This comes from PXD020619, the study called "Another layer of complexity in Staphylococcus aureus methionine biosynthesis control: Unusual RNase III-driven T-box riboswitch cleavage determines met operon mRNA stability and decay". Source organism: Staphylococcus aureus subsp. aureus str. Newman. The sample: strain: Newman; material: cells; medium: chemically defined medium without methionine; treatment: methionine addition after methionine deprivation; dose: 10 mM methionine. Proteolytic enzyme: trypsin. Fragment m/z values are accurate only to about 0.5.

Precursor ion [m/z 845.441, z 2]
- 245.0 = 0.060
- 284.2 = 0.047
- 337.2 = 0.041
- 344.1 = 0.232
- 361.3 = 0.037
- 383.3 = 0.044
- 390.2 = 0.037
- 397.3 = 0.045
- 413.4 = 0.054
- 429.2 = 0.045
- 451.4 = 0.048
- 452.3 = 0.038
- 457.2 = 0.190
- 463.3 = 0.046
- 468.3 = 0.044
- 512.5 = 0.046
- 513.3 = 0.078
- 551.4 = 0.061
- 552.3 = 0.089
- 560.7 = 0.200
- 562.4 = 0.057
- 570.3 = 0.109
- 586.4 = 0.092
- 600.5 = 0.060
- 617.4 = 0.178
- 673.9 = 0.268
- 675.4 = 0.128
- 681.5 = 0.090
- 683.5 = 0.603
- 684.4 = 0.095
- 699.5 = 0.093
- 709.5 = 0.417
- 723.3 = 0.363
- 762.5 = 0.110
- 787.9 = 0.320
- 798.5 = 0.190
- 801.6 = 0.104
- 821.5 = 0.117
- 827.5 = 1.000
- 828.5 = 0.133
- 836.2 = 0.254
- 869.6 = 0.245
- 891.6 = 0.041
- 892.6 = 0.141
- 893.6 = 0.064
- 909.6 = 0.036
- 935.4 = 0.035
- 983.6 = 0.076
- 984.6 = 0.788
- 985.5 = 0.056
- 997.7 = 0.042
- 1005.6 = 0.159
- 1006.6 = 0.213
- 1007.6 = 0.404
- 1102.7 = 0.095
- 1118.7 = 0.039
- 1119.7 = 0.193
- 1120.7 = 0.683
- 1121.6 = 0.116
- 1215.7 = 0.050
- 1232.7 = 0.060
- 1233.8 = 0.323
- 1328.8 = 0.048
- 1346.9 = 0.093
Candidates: {"DEVIIK(+8)DADGNVVER(+10)": 0.99}
Modifications: a heavy SILAC label on K6 and a heavy SILAC label on R15
Formula: C58[13C]12H118N14[15N]6O27
Matched intensity: 58%
Protein match: Glutamine--fructose-6-phosphate aminotransferase [isomerizing] (glmS, P64227)
Species: Staphylococcus aureus
Observed mass: 1688.867 Da
Stretches of unproven order: G10-N11, V13-R15
Fragment assignments: y(3) (413.4), y(4) (512.5), y(6) (683.5), y(7) (798.5), y(8) (869.6), y(9) (984.6), y(10) (1120.7), y(11) (1233.8), y(11)(2+) (617.4), y(12) (1346.9), y(12)(2+) (673.9), y(13)(2+) (723.3), y(14)(2+) (787.9), b(3) (344.1), b(4) (457.2), b(5) (570.3), b(7) (821.5), b(8) (892.6), b(9) (1007.6), y(10)-H2O (1102.7), y(11)-H2O (1215.7), y(12)-H2O (1328.8), b(5)-H2O (552.3), a(4) (429.2), y(6) 13C (684.4), b(8) 13C (893.6), y(9) 13C (985.5), y(10) 13C (1121.6)